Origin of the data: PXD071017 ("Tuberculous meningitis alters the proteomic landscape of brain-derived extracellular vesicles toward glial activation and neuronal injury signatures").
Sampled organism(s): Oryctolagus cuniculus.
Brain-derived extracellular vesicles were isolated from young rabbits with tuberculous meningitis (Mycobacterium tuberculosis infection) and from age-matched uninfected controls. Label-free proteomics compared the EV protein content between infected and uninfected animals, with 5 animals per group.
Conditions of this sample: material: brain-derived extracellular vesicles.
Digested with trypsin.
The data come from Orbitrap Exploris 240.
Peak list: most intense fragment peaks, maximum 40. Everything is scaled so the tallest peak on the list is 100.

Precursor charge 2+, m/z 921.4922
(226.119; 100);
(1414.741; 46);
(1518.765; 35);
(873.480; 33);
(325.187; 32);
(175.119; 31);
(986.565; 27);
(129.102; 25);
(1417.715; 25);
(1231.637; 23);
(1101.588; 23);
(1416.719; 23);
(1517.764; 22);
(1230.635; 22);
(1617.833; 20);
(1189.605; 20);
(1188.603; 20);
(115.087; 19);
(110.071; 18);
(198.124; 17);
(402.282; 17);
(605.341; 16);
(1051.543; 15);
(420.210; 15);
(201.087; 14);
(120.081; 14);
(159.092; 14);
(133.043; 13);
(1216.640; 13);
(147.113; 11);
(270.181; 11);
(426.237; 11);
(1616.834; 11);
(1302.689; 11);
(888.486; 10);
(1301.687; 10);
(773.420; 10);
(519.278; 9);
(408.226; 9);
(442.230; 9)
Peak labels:
147.113  y1 +K
420.210  y4 +GSE
519.278  y5 +V
888.486  y8 +LQQ
1051.543  y9 +Y
1188.603  y10 +H
1301.687  y11 +I
201.087  b2 +EA
442.230  b5 +IGA
129.102  y1-H2O
110.071  immonium H
1189.605  y10 isotope
1302.689  y11 isotope
Proposed peptide: EAIGAVIHYLQQVGSEK
ID confidence: 99%
PTMs: none | Error: +0.8 ppm | Cleavages seen: 9 of 16 | From protein: Neurochondrin (NCDN, G1T4X0) | Taxon: Oryctolagus cuniculus | Measured neutral mass: 1840.970 Da
Looks chimeric with: GVLC[Carbamidomethyl]PTGC[Carbamidomethyl]LLQEDLLR [z=2] - y1 175.119, b3 270.181, y6 773.420, y10 1216.640, y12 1414.741